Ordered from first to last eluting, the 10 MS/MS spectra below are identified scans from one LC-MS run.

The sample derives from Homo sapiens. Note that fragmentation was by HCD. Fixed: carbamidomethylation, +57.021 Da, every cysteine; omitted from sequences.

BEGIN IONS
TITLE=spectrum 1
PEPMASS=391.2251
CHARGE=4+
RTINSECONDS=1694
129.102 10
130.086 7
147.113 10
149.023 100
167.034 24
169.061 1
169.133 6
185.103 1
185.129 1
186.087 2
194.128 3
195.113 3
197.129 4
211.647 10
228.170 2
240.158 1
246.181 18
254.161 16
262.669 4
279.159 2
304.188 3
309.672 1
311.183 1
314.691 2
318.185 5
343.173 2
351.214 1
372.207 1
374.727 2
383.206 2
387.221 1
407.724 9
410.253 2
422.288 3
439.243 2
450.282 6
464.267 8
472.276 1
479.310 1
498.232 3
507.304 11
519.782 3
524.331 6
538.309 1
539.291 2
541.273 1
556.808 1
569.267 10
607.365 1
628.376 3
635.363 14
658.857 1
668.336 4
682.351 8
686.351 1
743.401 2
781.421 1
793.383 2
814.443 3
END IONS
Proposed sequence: PRPVGQLADRPEVK
Reliability: almost certain
Competing matches: -
Intensity explained: 42%; Cleavages seen: 11 of 13; Organism: Homo sapiens; Measured neutral mass: 1560.871 Da
Annotation: 129.10 y1-H2O, 130.09 y1-NH3, 147.11 y1, 228.17 y2-H2O, 246.18 y2, 254.16 b2, 309.67 b6-NH3^2, 314.69 y5^2, 318.19 b6^2, 343.17 int. ADR, 351.21 b3, 372.21 y6^2, 374.73 b7^2, 383.21 int. RPE, 407.72 y7^2, 410.25 int. RPVG, 422.29 a4, 450.28 b4, 464.27 y8^2, 472.28 y4, 479.31 a5, 498.23 int. DRPE, 507.30 b5, 519.78 y9-NH3^2, 556.81 y10^2, 607.37 a6, 628.38 y5, 635.36 b6, 658.86 b12^2, 743.40 y6, 814.44 y7

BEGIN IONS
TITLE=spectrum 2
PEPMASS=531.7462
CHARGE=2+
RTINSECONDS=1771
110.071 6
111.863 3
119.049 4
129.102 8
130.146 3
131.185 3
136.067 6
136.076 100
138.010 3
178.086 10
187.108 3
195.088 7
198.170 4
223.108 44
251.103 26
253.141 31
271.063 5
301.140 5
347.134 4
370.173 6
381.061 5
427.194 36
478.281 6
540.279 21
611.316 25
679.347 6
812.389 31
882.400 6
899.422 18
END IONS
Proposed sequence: YSNSALGHVN[Deamidated]
Reliability: almost certain
Competing matches: -
Intensity explained: 76%; Cleavages seen: 6 of 9; Organism: Homo sapiens; Measured neutral mass: 1061.478 Da
Annotation: 110.07 imm. H, 136.08 imm. Y, 195.09 int. GH, 223.11 a2, 251.10 b2, 347.13 b3-H2O, 370.17 y3, 427.19 y4, 540.28 y5, 611.32 y6, 812.39 y8, 882.40 y9-NH3, 899.42 y9

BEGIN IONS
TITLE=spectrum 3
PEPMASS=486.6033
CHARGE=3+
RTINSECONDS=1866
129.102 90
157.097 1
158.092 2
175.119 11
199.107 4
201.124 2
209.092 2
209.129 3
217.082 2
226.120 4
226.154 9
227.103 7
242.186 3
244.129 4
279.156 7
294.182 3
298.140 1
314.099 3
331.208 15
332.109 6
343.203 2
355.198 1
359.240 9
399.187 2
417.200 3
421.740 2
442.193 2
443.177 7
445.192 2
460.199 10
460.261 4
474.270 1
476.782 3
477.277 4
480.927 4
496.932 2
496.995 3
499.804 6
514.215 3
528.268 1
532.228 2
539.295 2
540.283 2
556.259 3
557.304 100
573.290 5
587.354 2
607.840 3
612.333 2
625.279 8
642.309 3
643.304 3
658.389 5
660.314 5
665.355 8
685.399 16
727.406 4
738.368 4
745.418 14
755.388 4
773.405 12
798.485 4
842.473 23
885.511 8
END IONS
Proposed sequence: KDTDISIKPEGVR
Reliability: almost certain
Competing matches: -
Intensity explained: 77%; Cleavages seen: 9 of 12; Organism: Homo sapiens; Measured neutral mass: 1456.788 Da
Annotation: 129.10 int. GV-CO, 157.10 int. GV, 158.09 y1-NH3, 175.12 y1, 201.12 int. IS, 217.08 int. DT, 226.12 b2-H2O, 226.15 int. KP, 227.10 b2-NH3, 242.19 int. IK, 244.13 b2, 279.16 y5^2, 314.10 int. DTD-H2O, 331.21 y3, 332.11 int. DTD, 343.20 y6^2, 355.20 int. KPE, 417.20 int. TDIS, 442.19 b4-H2O, 443.18 b4-NH3, 445.19 int. DTDI, 460.20 b4, 480.93 prec-NH3^3, 499.80 y9^2, 539.30 y5-H2O, 540.28 y5-NH3, 556.26 b5-NH3, 557.30 y5, 573.29 b5, 607.84 y11^2, 642.31 b6-H2O, 660.31 b6, 665.36 y12^2, 685.40 y6, 755.39 b7-H2O, 773.41 b7, 798.49 y7, 885.51 y8

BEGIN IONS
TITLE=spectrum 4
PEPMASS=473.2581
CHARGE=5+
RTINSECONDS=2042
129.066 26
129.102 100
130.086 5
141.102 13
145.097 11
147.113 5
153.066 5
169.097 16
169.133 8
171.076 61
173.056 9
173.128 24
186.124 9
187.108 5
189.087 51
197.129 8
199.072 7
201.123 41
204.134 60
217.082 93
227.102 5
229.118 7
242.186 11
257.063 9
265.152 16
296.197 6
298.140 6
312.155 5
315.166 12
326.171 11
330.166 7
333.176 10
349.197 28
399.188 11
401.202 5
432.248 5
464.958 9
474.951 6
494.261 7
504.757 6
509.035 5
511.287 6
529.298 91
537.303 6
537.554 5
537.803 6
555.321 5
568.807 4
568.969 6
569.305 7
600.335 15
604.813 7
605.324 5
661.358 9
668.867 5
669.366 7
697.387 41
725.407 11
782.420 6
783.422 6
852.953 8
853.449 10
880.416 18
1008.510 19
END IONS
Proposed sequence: TDISIKPEGVREPDKPAPVEGK
Reliability: highly likely
Competing matches: -
Intensity explained: 73%; Cleavages seen: 10 of 21; Organism: Homo sapiens; Measured neutral mass: 2361.254 Da
Annotation: 129.10 y1-H2O, 130.09 y1-NH3, 141.10 int. PA-CO, 147.11 y1, 169.10 int. PA, 169.13 int. PV-CO, 173.13 int. IS-CO, 186.12 y2-H2O, 187.11 y2-NH3, 189.09 a2, 197.13 int. PV, 199.07 b2-H2O, 201.12 int. IS, 204.13 y2, 217.08 b2, 227.10 int. PE, 229.12 int. DI, 242.19 int. IK, 265.15 y5^2, 312.16 b3-H2O, 315.17 y3-H2O, 326.17 int. PVE, 330.17 b3, 333.18 y3, 349.20 y7^2, 399.19 b4-H2O, 432.25 y4, 494.26 int. PAPVE, 511.29 y5-H2O, 529.30 y5, 568.97 y16^3, 569.31 y16^3 isotope, 600.34 y6, 697.39 y7, 852.95 y16^2, 853.45 y16^2 isotope

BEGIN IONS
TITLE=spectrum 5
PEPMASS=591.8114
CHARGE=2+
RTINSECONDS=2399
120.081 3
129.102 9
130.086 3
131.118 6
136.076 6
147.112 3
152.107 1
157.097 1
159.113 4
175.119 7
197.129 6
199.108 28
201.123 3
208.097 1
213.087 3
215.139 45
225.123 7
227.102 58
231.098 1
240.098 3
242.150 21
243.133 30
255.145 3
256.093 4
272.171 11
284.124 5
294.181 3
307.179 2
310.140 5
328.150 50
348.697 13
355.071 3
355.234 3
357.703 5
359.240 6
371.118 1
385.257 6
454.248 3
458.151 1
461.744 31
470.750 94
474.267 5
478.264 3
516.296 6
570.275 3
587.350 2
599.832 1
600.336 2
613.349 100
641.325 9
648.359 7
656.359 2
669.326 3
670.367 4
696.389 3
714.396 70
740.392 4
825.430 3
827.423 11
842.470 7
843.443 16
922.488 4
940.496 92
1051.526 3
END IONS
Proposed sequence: LEPETPMLPR
Reliability: almost certain
Competing matches: -
Intensity explained: 82%; Cleavages seen: 8 of 9; Organism: Homo sapiens; Measured neutral mass: 1181.608 Da
Annotation: 175.12 y1, 199.11 int. TP, 213.09 int. ET-H2O, 215.14 a2, 225.12 b2-H2O, 227.10 int. EP, 231.10 int. ET, 243.13 b2, 255.15 y2-NH3, 272.17 y2, 307.18 y5^2, 310.14 int. PET-H2O, 328.15 int. PET, 348.70 y6-H2O^2, 357.70 y6^2, 385.26 y3, 461.74 y8-H2O^2, 470.75 y8^2, 516.30 y4, 570.28 b5, 613.35 y5, 669.33 int. PETPML, 696.39 y6-H2O, 714.40 y6, 825.43 y7-H2O, 843.44 y7, 922.49 y8-H2O, 940.50 y8, 1051.53 y9-H2O

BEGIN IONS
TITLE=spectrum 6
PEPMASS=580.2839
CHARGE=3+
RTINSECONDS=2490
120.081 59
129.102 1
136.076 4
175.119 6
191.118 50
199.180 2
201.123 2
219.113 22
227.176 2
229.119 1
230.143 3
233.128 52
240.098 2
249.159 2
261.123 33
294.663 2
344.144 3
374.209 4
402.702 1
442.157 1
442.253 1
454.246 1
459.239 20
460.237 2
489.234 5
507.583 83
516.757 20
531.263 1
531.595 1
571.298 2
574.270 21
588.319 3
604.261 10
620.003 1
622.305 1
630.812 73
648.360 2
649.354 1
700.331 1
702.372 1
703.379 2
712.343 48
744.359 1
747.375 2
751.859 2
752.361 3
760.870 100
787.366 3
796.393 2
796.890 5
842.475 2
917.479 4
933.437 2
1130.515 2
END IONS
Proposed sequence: FAPYIDDLSEEQRR
Reliability: almost certain
Competing matches: -
Intensity explained: 95%; Cleavages seen: 11 of 13; Organism: Homo sapiens; Measured neutral mass: 1737.830 Da
Annotation: 120.08 imm. F, 136.08 imm. Y, 175.12 y1, 191.12 a2, 201.12 int. LS, 219.11 b2, 229.12 int. ID, 230.14 y3^2, 233.13 int. PY-CO, 261.12 int. PY, 294.66 y4^2, 344.14 int. IDD, 374.21 int. PYI, 402.70 y6^2, 442.25 y3-NH3, 459.24 y7^2, 489.23 int. PYID, 507.58 y12^3, 516.76 y8^2, 531.26 y13^3, 531.60 y13^3 isotope, 571.30 y4-NH3, 574.27 y9^2, 588.32 y4, 604.26 int. PYIDD, 622.31 y10-NH3^2, 630.81 y10^2, 700.33 y5-NH3, 712.34 y11^2, 751.86 y12-H2O^2, 752.36 y12-NH3^2, 760.87 y12^2, 787.37 y6-NH3, 796.39 y13^2, 917.48 y7, 1130.52 y9-NH3

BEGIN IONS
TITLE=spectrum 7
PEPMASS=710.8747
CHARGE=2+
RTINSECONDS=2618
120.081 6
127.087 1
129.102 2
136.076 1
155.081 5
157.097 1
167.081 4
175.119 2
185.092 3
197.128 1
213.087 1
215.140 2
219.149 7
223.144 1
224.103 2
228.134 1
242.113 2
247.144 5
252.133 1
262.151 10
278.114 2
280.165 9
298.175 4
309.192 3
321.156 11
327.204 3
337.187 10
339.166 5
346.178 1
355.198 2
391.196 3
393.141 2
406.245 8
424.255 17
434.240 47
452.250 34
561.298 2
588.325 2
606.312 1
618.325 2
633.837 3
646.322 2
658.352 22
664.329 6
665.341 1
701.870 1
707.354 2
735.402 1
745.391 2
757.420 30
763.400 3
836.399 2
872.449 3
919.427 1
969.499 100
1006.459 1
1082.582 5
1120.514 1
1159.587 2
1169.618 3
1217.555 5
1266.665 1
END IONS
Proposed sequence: PGPSLPDVPGIESR
Reliability: almost certain
Competing matches: -
Intensity explained: 83%; Cleavages seen: 11 of 13; Organism: Homo sapiens; Measured neutral mass: 1419.735 Da
Annotation: 127.09 a2, 155.08 b2, 157.10 int. PS-CO, 167.08 int. PS-H2O, 175.12 y1, 185.09 int. PS, 197.13 int. VP, 213.09 int. PD, 224.10 int. GPS-H2O, 242.11 int. GPS, 252.13 b3, 262.15 y2, 280.17 int. PSL-H2O, 298.18 int. PSL, 321.16 b4-H2O, 339.17 b4, 355.20 int. GPSL, 391.20 y3, 424.26 a5, 434.24 b5-H2O, 452.25 b5, 561.30 y5, 633.84 y12^2, 646.32 b7-H2O, 658.35 y6, 664.33 b7, 701.87 prec-H2O^2, 735.40 a8, 745.39 b8-H2O, 757.42 y7, 763.40 b8, 872.45 y8, 969.50 y9, 1082.58 y10, 1169.62 y11, 1266.67 y12

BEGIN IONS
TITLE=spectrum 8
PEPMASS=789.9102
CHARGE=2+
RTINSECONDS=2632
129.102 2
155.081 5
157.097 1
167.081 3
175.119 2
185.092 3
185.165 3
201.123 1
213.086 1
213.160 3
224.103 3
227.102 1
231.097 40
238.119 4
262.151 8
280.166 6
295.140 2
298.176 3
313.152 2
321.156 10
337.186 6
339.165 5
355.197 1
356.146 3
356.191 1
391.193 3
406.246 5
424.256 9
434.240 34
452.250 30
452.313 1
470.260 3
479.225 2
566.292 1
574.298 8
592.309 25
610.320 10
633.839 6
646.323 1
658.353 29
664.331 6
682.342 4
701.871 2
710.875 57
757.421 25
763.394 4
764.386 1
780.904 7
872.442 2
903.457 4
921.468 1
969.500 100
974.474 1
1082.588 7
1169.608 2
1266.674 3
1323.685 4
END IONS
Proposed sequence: GTPGPSLPDVPGIESR
Reliability: almost certain
Competing matches: -
Intensity explained: 71%; Cleavages seen: 12 of 15; Organism: Homo sapiens; Measured neutral mass: 1577.806 Da
Annotation: 155.08 int. PG, 157.10 int. PS-CO, 167.08 int. PS-H2O, 175.12 y1, 185.09 int. PS, 201.12 int. SL, 213.09 int. PD, 238.12 b3-H2O, 262.15 y2, 280.17 int. PSL-H2O, 295.14 b4-H2O, 298.18 int. PSL, 313.15 b4, 339.17 int. PGPS, 355.20 int. GPSL, 391.19 y3, 452.25 int. PGPSL, 479.23 b6-H2O, 592.31 b7-H2O, 610.32 b7, 633.84 y12^2, 658.35 y6, 701.87 y14-H2O^2, 710.88 y14^2, 757.42 y7, 780.90 prec-H2O^2, 872.44 y8, 903.46 b10-H2O, 921.47 b10, 969.50 y9, 1082.59 y10, 1169.61 y11, 1266.67 y12, 1323.69 y13

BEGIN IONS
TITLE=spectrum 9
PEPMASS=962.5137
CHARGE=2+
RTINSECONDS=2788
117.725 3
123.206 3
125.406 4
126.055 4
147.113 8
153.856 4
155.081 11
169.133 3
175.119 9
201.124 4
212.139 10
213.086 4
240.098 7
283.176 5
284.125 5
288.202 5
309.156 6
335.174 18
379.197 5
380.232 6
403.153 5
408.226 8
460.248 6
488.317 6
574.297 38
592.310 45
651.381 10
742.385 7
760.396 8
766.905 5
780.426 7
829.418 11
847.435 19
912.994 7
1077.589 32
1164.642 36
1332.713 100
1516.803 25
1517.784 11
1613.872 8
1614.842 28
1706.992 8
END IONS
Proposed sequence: VGGPPPSPASPSIQ[Deamidated]YSILR
Reliability: almost certain
Competing matches: -
Intensity explained: 75%; Cleavages seen: 11 of 18; Organism: Homo sapiens; Measured neutral mass: 1923.013 Da
Annotation: 155.08 int. GP, 175.12 y1, 201.12 int. SI, 288.20 y2, 309.16 int. GGPP, 379.20 int. PPPS, 380.23 a5, 408.23 b5, 488.32 y4, 574.30 b7-H2O, 592.31 b7, 651.38 y5, 742.39 b9-H2O, 760.40 b9, 780.43 y6, 829.42 b10-H2O, 847.44 b10, 912.99 y18^2, 1077.59 y9, 1164.64 y10, 1332.71 y12, 1516.80 y14, 1613.87 y15

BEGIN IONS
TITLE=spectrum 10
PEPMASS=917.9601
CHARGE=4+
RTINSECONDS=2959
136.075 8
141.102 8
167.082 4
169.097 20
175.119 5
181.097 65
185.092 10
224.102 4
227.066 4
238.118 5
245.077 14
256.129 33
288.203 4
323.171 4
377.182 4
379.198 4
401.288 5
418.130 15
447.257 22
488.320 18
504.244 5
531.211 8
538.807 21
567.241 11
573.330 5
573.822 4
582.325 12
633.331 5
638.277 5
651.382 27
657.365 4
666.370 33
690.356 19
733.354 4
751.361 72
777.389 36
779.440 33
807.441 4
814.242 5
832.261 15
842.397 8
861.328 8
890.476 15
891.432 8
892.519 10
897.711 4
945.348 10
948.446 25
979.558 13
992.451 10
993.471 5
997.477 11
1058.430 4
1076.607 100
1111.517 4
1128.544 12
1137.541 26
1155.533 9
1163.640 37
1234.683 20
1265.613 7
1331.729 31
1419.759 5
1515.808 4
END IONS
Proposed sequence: PM[Oxidation]AAEDALPSGYVSFGHVGGPPPSPASPSIQYSILR
Reliability: highly likely
Competing matches: -
Intensity explained: 68%; Cleavages seen: 13 of 35; Organism: Homo sapiens; Measured neutral mass: 3667.811 Da
Annotation: 136.08 imm. Y, 141.10 int. PA-CO, 167.08 int. PS-H2O, 169.10 int. PA, 175.12 y1, 181.10 b2-CH4SO, 185.09 int. PS, 227.07 int. ED-H2O, 238.12 int. SPA-H2O, 245.08 int. ED, 256.13 int. SPA, 288.20 y2, 323.17 b4-CH4SO, 379.20 int. PPPS, 401.29 y3, 488.32 y4, 504.24 int. PSGYV, 538.81 y9^2, 567.24 b6-CH4SO, 582.33 y10^2, 638.28 b7-CH4SO, 651.38 y5, 657.37 y12-H2O^2, 666.37 y12^2, 751.36 b8-CH4SO, 779.44 y6, 892.52 y7, 979.56 y8, 1076.61 y9, 1155.53 b12-CH4SO, 1163.64 y10, 1234.68 y11, 1331.73 y12, 1515.81 y14